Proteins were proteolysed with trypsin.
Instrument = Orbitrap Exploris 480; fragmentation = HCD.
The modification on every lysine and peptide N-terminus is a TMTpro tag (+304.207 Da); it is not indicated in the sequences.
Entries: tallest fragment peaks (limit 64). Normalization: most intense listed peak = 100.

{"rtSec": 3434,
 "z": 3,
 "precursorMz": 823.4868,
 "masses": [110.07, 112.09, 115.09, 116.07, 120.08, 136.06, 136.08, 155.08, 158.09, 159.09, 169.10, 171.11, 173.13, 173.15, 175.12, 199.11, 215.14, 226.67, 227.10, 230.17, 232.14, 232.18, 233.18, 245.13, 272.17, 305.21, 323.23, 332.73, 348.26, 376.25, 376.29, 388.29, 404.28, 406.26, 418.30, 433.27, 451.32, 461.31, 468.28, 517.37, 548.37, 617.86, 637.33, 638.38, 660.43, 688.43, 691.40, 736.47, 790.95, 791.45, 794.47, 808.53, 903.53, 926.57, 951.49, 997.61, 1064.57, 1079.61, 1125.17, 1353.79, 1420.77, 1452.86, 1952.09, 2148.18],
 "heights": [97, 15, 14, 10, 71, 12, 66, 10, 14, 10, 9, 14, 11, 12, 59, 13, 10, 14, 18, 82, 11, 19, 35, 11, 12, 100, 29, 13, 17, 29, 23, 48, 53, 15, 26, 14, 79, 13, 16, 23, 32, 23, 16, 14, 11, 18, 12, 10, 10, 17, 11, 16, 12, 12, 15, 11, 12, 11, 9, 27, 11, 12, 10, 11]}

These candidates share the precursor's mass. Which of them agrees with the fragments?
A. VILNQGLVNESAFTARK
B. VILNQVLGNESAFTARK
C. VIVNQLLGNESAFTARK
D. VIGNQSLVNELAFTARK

D
The counts of b and y ions that match are 6 for A, 6 for B, 6 for C and 10 for D.

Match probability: 99%
Fragment annotation:
  112.09 imm. R-NH3
  120.08 imm. F
  305.21 intact tag
  376.29 a1
  404.28 b1
  451.32 y1
  517.37 b2
  660.43 a4
  688.43 b4
  903.53 b6
  926.57 y5
  997.61 y6
  1353.79 y9
  1452.86 y10
  1952.09 y15